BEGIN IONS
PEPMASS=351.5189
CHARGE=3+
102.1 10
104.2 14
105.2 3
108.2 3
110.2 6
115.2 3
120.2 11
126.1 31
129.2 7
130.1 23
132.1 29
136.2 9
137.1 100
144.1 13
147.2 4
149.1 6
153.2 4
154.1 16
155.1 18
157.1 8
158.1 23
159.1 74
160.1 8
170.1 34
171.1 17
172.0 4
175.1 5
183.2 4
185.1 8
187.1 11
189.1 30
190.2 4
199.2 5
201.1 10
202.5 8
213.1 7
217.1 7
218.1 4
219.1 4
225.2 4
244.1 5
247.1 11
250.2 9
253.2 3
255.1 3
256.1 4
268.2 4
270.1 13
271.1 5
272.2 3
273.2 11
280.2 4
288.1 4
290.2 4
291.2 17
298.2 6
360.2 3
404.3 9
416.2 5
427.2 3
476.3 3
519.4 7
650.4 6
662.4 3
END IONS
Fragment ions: 155.1 -> y1; 291.2 -> y2; 404.3 -> y3; 519.4 -> y4; 650.4 -> y5; 217.1 -> b2; 137.1 -> y1-H2O; 273.2 -> y2-H2O; 189.1 -> a2; 104.2 -> Imm-M; 159.1 -> Imm-W
Candidate: SEWMDLK[Label:13C(6)15N(2)]K[Label:13C(6)15N(2)]
Confidence: confident, 99%
Other candidates: none
Mods: a heavy SILAC label on K7 and a heavy SILAC label on K8
Molecular formula: C34[13C]12H73N7[15N]4O14S
Monoisotopic mass: 1051.5343 Da
Matched intensity: 40%
Protein: La-related protein 7 (LARP7, Q4G0J3)
Protein's organism: Homo sapiens
Stretches of unproven order: S1-E2

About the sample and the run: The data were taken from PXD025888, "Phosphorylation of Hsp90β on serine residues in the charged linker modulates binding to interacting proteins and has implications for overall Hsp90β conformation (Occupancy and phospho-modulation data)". Source species: Homo sapiens. Source instrument: Orbitrap Fusion. The fragment scans are low resolution (about ±0.5 m/z).